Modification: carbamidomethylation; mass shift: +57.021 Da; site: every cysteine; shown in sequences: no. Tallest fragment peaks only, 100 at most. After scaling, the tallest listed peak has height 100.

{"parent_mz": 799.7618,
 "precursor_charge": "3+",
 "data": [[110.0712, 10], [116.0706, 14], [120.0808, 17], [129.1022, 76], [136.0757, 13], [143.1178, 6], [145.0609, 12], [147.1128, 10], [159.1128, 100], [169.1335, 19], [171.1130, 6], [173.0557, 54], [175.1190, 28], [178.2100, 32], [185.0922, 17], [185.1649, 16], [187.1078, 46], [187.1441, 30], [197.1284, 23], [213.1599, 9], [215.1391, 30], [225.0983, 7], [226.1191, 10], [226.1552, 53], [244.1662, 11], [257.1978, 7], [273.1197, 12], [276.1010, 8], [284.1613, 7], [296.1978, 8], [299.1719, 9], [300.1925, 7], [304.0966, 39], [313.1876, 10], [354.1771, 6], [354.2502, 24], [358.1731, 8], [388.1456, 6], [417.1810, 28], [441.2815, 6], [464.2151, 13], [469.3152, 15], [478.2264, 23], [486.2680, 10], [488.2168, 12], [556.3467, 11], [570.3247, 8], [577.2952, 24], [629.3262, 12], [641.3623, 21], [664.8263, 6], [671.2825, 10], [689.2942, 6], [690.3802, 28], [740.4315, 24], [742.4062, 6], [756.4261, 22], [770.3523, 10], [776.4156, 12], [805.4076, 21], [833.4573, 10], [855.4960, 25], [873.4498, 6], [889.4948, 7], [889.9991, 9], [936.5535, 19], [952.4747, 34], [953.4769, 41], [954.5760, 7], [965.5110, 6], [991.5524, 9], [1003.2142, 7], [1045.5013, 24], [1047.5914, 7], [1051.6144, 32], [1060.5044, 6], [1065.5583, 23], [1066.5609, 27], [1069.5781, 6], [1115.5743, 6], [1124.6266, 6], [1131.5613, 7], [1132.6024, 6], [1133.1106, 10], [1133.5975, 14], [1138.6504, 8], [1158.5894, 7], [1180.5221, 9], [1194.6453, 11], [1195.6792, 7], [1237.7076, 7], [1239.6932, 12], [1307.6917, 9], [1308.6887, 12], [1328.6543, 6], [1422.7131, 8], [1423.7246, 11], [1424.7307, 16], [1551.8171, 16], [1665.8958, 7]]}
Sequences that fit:
1) (ac)-EMLAN(deam)SVKELTSPVVAESPKKP (0.98)
Elemental formula: C105H177N25O36S
Calculated monoisotopic mass: 2396.2509 Da
Intensity explained: 23%
Bonds covered: 13 of 21
Source protein: Outer surface protein C (ospC, Q44977)
Precursor neutral mass: 2396.264 Da
Peak identities: y1 116.0706; y2-H2O 226.1552; y2 244.1662; y3-H2O 354.2502; y4 469.3152; y5 556.3467; b12-H2O++ 664.8263; b6-H2O 671.2825; b6 689.2942; y7 756.4261; b7-H2O 770.3523; y8 855.4960; y17-H2O++ 889.4948; y17-NH3++ 889.9991; y9-H2O 936.5535; y9 954.5760; y19++ 991.5524; b9 1045.5013; y10 1051.6144; b21-H2O++ 1132.6024; b21-NH3++ 1133.1106; b21-NH3++ M+1 1133.5975; y11 1138.6504; b10 1158.5894; y12 1239.6932; b12-H2O 1328.6543

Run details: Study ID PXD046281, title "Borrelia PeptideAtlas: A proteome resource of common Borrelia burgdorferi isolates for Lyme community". The sample was prepared from Borreliella burgdorferi. Experimental condition: run type: fraction series; strain: B31-5A4; extract: total proteome, high pH reversed-phase fractionation; fraction: fraction 7.